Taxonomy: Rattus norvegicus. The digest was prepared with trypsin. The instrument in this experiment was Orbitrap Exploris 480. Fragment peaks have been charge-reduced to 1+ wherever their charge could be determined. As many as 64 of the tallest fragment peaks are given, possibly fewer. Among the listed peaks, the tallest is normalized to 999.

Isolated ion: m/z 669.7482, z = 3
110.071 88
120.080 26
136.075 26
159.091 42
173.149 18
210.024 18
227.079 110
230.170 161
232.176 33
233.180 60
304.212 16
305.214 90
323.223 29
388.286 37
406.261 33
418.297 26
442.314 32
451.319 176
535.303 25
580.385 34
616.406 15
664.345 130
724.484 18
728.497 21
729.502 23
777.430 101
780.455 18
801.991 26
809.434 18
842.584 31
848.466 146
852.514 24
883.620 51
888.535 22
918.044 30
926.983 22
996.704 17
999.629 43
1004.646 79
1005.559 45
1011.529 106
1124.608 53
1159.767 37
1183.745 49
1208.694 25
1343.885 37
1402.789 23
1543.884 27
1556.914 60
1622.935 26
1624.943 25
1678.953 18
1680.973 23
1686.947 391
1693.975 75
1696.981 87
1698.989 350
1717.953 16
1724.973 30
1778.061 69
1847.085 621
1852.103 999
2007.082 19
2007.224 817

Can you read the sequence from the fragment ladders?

For the precursor at m/z 669.7482 in charge state 3+, the neutral mass is 2006.223 Da.

The y ladder begins at 19.018 (water plus a proton) and is read from the C-terminus:
y1 451.319: +432.301 = K(+304.21)
y2 883.620: +432.301 = K(+304.21)
y3 996.704: +113.084 = L/I
y4 1159.767: +163.063 = Y
y6 1343.885: +184.118 = a gap that may be A + L/I (this step gives no order)
Difference between MH+ and the last y ion: 663.35 = a gap, left open

Starting from a proton (1.007), the b series reads from the N-terminus:
b1 406.261: +405.254 = T with the terminal +304.21
b2 535.303: +129.042 = E
b3 664.345: +129.042 = E
b4 777.430: +113.085 = L/I
b5 848.466: +71.036 = A
b6 1011.529: +163.063 = Y
b7 1124.608: +113.079 = L/I
b8 1556.914: +432.306 = K(+304.21)
Gap from the last b ion to MH+ - H2O: 432.31 = K(+304.21)

The peptide assignment is [TMTpro]-TEELAYLK[TMTpro]K[TMTpro], for which the calculated mass is 2006.223 Da. Caveat: nothing in these steps tells L from I.

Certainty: 0.99
Ions assigned: {"Y immonium": 136.075, "tag ion": 305.214, "b1": 406.261, "y2^2": 442.314, "y1": 451.319, "b2": 535.303, "y4^2": 580.385, "b3": 664.345, "b4": 777.430, "b5": 848.466, "y2": 883.620, "y3": 996.704, "b6": 1011.529, "b7": 1124.608, "y4": 1159.767, "y6": 1343.885, "b8": 1556.914, "precursor": 2007.224}